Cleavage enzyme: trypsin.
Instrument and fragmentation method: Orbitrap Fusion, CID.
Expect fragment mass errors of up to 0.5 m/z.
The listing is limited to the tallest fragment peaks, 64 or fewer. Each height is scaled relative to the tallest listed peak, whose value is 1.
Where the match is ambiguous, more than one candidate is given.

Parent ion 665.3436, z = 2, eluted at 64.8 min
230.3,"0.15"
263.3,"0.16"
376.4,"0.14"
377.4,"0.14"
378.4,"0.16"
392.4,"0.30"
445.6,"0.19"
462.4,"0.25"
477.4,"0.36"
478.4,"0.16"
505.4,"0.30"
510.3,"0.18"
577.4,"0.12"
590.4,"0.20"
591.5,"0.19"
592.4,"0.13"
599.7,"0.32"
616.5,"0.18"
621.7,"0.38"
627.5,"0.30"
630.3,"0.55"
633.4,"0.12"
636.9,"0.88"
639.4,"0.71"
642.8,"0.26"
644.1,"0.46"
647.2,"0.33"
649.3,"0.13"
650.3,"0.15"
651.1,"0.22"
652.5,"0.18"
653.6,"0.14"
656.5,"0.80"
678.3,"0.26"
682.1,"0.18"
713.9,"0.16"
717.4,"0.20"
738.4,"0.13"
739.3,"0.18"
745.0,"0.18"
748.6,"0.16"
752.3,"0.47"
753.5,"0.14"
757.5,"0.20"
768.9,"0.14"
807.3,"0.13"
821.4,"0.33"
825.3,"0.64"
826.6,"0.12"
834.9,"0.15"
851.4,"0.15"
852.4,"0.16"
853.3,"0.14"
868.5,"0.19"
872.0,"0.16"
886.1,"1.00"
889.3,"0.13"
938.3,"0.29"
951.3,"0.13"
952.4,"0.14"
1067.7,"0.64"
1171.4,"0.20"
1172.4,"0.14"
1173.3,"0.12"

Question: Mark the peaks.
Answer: y1 376.4; b2 462.4; y2 505.4; precursor-H2O(2+) 656.5; b4 738.4; y4 739.3; b5-H2O 807.3; b5 825.3; y5 868.5

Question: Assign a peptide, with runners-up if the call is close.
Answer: (tmt)-MTEM(ox)SEK(tmt) (prob. 0.90) / (tmt)-M(ox)TEMSEK(tmt) (prob. 0.10)
The site of the modification is ambiguous.